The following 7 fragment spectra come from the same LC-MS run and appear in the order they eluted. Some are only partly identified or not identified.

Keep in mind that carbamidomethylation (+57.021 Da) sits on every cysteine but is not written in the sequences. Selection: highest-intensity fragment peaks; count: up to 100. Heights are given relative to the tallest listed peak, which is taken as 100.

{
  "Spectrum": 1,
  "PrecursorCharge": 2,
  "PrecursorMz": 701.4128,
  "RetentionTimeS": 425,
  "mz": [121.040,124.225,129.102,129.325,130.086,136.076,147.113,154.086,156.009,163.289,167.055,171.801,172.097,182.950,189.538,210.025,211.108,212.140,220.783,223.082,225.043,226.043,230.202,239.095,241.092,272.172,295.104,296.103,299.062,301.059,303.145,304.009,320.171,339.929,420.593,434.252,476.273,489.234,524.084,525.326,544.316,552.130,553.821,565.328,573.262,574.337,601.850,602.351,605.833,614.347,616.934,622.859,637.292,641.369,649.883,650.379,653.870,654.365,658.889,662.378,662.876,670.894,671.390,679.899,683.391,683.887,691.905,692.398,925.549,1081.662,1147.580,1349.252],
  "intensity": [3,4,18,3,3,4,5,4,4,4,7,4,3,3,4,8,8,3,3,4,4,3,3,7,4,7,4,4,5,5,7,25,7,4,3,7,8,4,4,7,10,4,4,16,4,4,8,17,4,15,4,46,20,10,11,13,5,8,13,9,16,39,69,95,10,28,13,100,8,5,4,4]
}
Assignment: YRRPFRPRPR selected as M+1
ID confidence: weak
Other possibilities: -
Fragment ions: 692.398 prec-NH3++; 565.328 b8++; 691.905 prec-H2O++; 476.273 b3; 925.549 y7; 272.172 y2; 525.326 y4; 320.171 b2; 303.145 b2-NH3; 136.076 Y immonium

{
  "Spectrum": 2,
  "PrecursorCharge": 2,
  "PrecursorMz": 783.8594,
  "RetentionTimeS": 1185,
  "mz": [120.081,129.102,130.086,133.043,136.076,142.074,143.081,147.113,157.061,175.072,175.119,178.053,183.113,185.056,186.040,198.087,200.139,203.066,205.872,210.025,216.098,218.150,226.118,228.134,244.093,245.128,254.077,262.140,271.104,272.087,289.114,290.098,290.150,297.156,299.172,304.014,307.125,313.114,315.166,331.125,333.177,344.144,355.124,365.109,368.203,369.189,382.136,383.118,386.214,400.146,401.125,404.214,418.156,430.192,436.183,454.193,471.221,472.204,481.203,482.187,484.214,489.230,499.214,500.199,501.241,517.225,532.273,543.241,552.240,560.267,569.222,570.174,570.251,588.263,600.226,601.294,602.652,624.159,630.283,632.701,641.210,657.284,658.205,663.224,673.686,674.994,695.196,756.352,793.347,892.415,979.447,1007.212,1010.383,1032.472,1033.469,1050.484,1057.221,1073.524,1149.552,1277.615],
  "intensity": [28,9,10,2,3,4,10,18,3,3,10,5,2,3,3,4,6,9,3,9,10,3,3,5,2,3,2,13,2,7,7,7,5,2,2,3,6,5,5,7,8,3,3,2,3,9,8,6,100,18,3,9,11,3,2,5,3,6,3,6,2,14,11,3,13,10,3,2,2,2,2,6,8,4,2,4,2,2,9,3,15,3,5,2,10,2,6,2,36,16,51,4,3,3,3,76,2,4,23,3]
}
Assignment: SN[Deamidated]SQVASVYEDPNR
ID confidence: very strong
Other possibilities: -
Fragment ions: 386.214 y3; 1050.484 y9; 979.447 y8; 793.347 y6; 1149.552 y10; 400.146 b4-H2O; 892.415 y7; 489.230 a5; 501.241 y4; 499.214 b5-H2O; 418.156 b4; 517.225 b5; 216.098 internal-SQ; 175.119 y1; 369.189 y3-NH3; 630.283 y5; 203.066 b2; 570.251 b6-H2O; 272.087 b3-H2O; 290.098 b3; 331.125 internal-N[Deamidated]SQ; 200.139 internal-QV-CO; 228.134 internal-QV; 313.114 internal-N[Deamidated]SQ-H2O; 315.166 internal-SQV; 198.087 internal-SQ-H2O; 588.263 b6; 1033.469 y9-H2O M+1; 430.192 internal-N[Deamidated]SQV; 1032.472 y9-H2O; 500.199 b5-NH3; 175.072 a2; 185.056 b2-H2O; 1277.615 y11; 186.040 b2-NH3; 136.076 Y immonium; 368.203 y3-H2O; 657.284 b7-H2O; 297.156 internal-SQV-H2O; 299.172 internal-QVA; 756.352 b8-H2O; 560.267 a6; 484.214 y4-NH3

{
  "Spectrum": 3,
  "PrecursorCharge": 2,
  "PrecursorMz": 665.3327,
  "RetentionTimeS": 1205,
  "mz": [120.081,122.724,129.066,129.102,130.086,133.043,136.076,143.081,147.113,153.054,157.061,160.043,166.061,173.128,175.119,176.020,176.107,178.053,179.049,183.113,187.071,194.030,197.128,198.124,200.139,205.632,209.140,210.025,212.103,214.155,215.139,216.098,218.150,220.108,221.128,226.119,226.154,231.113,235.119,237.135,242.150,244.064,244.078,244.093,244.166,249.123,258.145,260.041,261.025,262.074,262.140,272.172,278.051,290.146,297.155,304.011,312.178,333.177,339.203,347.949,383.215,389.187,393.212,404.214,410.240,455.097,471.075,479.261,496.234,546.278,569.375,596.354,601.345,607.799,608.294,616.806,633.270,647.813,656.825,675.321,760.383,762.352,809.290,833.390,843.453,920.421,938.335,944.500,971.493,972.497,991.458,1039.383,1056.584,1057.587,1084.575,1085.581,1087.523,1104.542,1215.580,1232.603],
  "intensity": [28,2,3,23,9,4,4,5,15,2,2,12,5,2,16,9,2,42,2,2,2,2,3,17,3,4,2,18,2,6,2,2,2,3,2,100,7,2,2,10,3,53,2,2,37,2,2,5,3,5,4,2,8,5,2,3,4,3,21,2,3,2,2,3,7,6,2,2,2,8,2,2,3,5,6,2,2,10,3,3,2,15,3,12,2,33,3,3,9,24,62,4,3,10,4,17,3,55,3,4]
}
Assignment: PQIASASEYAHR
ID confidence: very strong
Other possibilities: -
Fragment ions: 226.119 b2; 991.458 y9; 1104.542 y10; 920.421 y8; 339.203 b3; 198.124 a2; 175.119 y1; 762.352 y6; 833.390 y7; 546.278 y4; 410.240 b4; 214.155 internal-QI-CO; 608.294 y11-NH3++; 607.799 y11-H2O++; 312.178 y2; 1232.603 y11; 136.076 Y immonium; 1215.580 y11-NH3; 675.321 y5; 242.150 internal-QI; 383.215 y3; 1087.523 y10-NH3; 496.234 y9++; 393.212 b4-NH3; 479.261 b5-H2O; 616.806 y11++

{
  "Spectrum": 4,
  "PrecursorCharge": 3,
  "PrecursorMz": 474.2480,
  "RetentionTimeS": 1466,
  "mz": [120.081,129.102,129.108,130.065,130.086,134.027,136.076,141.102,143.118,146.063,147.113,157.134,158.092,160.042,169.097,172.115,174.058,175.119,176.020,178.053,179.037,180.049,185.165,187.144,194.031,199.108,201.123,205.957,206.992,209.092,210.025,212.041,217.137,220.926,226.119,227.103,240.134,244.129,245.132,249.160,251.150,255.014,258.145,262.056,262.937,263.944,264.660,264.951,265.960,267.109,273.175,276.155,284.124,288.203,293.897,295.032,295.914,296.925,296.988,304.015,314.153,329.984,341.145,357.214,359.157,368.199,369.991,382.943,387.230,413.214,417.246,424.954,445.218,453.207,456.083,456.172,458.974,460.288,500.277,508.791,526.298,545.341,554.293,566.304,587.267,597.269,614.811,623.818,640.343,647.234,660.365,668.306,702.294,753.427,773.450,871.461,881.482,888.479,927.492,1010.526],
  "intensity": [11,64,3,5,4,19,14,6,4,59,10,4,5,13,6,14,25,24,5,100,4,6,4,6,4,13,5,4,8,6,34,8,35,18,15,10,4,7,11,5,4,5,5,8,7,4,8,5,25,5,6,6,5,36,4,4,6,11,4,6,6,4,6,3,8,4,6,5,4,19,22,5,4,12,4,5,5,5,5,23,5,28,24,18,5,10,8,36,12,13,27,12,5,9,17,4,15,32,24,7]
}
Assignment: not identified

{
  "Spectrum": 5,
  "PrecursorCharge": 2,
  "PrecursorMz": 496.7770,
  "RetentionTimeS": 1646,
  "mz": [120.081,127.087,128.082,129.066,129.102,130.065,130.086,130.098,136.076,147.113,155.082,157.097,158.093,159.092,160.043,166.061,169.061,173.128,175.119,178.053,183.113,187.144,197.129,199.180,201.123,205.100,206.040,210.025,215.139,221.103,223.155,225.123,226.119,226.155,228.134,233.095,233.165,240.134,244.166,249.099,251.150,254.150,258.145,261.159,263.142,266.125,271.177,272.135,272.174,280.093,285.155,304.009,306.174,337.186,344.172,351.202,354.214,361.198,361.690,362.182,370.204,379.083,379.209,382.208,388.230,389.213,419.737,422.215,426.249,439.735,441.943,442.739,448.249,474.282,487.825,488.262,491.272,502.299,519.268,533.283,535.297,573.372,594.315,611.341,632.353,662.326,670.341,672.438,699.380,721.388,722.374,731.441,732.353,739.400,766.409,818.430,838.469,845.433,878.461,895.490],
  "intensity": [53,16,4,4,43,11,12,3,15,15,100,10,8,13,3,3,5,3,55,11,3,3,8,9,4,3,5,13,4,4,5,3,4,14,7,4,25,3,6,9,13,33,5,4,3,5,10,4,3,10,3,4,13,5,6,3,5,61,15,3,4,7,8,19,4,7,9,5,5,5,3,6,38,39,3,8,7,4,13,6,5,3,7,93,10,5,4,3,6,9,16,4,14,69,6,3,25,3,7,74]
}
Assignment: PGVQHLWR
ID confidence: very strong
Other possibilities: -
Fragment ions: 155.082 b2; 611.341 y4; 895.490 y7; 739.400 y5; 361.198 y2; 175.119 y1; 129.102 internal-GV-CO; 474.282 y3; 448.249 y7++; 254.150 b3; 838.469 y6; 382.208 b4; 722.374 y5-NH3; 127.087 a2; 361.690 y5-NH3++; 226.155 a3; 306.174 y4++; 519.268 b5; 159.092 W immonium; 251.150 internal-HL; 632.353 b6; 157.097 internal-GV; 419.737 y6++; 379.209 internal-QHL; 158.093 y1-NH3; 488.262 prec-NH3++; 594.315 y4-NH3; 878.461 y7-NH3; 491.272 a5; 228.134 internal-VQ; 344.172 y2-NH3; 354.214 a4; 422.215 internal-GVQH; 439.735 y7-NH3++; 266.125 internal-QH; 223.155 internal-HL-CO; 370.204 y5++; 818.430 b7; 285.155 internal-GVQ

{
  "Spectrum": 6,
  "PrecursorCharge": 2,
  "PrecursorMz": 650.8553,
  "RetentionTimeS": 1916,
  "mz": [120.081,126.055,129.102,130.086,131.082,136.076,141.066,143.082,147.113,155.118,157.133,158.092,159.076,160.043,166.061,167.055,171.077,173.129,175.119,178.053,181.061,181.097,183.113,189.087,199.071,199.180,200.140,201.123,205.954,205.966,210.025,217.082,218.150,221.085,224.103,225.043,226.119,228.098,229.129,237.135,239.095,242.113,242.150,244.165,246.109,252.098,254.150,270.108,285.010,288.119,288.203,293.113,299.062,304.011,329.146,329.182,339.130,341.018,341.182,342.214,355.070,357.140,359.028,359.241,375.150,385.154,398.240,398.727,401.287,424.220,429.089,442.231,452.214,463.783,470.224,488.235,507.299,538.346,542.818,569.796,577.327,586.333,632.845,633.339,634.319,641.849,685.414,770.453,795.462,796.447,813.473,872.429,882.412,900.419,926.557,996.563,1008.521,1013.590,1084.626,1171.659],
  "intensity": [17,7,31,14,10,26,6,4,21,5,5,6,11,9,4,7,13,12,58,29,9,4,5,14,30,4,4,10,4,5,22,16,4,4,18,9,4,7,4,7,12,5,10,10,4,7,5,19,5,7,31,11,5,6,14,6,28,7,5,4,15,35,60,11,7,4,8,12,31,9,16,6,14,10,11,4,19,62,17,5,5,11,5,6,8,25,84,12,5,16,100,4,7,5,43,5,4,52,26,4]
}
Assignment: ESASLQFHILR
ID confidence: very strong
Other possibilities: -
Fragment ions: 813.473 y6; 685.414 y5; 538.346 y4; 175.119 y1; 1013.590 y8; 926.557 y7; 357.140 b4-H2O; 288.203 y2; 401.287 y3; 199.071 b2-H2O; 1084.626 y9; 641.849 prec-H2O++; 270.108 b3-H2O; 507.299 y8++; 120.081 F immonium; 542.818 y9++; 217.082 b2; 796.447 y6-NH3; 189.087 a2; 173.129 internal-SL-CO; 398.727 y6-NH3++; 470.224 b5-H2O; 159.076 internal-SA; 586.333 y10++; 463.783 y7++; 131.082 internal-SA-CO; 201.123 internal-SL; 242.150 internal-LQ; 288.119 b3; 375.150 b4; 882.412 b8-H2O; 228.098 internal-SAS-H2O; 158.092 y1-NH3; 141.066 internal-SA-H2O; 329.182 internal-SLQ; 183.113 internal-SL-H2O; 900.419 b8; 996.563 y8-NH3; 577.327 y10-H2O++; 1171.659 y10; 872.429 a8; 488.235 b5; 246.109 internal-SAS

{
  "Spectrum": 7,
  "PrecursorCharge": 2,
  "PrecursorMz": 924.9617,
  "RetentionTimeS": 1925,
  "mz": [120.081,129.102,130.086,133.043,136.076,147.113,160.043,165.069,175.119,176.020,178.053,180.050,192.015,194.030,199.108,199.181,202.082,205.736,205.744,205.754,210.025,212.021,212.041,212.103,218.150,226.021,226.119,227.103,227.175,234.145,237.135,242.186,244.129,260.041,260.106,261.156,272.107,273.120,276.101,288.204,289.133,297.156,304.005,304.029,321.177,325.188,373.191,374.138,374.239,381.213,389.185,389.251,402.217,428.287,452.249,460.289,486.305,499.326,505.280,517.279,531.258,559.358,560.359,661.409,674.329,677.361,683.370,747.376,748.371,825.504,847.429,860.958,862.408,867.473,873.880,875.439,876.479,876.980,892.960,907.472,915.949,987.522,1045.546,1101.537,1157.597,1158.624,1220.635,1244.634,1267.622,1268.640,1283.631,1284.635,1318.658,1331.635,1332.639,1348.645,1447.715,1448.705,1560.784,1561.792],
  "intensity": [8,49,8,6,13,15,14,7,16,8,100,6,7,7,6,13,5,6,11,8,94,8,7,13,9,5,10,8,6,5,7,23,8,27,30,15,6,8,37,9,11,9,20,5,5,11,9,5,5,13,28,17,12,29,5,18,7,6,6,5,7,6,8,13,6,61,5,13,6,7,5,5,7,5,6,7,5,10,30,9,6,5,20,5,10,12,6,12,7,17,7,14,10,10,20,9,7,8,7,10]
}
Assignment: CKLECLGLQTCPITR
ID confidence: strong
Other possibilities: -
Fragment ions: 1045.546 y9; 389.251 y3; 175.119 y1; 747.376 y6; 402.217 b3; 1158.624 y10; 289.133 b2; 1318.658 y11; 1561.792 y13 M+1; 531.258 b4; 1560.784 y13; 875.439 y7; 1447.715 y12; 486.305 y4; 915.949 prec-H2O++; 272.107 b2-NH3; 133.043 a1

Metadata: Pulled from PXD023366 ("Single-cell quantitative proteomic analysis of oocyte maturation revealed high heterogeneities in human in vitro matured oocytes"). The sample was sourced from Homo sapiens. Single oocytes lysed in RapiGest, reduced with DTT, alkylated with iodoacetamide, digested with trypsin, desalted on StageTips; label-free LC-MS/MS on a Q Exactive HF. Proteins were subjected to digestion with trypsin. Peptides were fragmented with HCD and the spectra were recorded on Q Exactive HF.